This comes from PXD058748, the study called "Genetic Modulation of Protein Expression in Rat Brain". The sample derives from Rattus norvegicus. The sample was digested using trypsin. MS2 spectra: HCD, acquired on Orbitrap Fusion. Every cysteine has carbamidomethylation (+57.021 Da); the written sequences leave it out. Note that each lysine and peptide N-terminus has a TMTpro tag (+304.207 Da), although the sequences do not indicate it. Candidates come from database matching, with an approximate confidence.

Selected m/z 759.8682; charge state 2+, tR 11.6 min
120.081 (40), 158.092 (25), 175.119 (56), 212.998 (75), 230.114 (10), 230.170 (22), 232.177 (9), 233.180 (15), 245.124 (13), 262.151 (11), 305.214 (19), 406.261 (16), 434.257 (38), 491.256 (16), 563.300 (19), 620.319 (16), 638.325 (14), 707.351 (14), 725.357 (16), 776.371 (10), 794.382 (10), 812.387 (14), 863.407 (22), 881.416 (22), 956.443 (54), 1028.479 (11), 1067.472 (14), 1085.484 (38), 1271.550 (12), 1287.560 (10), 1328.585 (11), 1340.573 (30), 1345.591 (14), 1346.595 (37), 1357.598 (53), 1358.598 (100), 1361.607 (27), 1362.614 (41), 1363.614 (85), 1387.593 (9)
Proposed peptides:
  EEGSSSFTQSR (prob. 0.99)
PTMs: only the fixed ones
Monoisotopic mass: 1517.7283 Da
Matched intensity: 48%
Bond coverage: 9 of 10
Taxon: Rattus norvegicus
Measured neutral mass: 1517.722 Da
Residues the ladder does not order: T8-Q9
Peak assignments:
120.081 40 F immonium
158.092 25 y1-NH3
175.119 56 y1
212.998 75 ?
230.114 10 int. TQ
230.170 22 ?
232.177 9 ?
233.180 15 ?
245.124 13 y2-NH3
262.151 11 y2
305.214 19 whole tag
406.261 16 a1
434.257 38 b1
491.256 16 y4
563.300 19 b2
620.319 16 b3
638.325 14 y5
707.351 14 b4
725.357 16 y6
776.371 10 b5-H2O
794.382 10 b5
812.387 14 y7
863.407 22 b6-H2O
881.416 22 b6
956.443 54 y9
1028.479 11 b7
1067.472 14 y10-H2O
1085.484 38 y10
1271.550 12 ?
1287.560 10 ?
1328.585 11 ?
1340.573 30 ?
1345.591 14 ?
1346.595 37 ?
1357.598 53 ?
1358.598 100 ?
1361.607 27 ?
1362.614 41 ?
1363.614 85 ?
1387.593 9 ?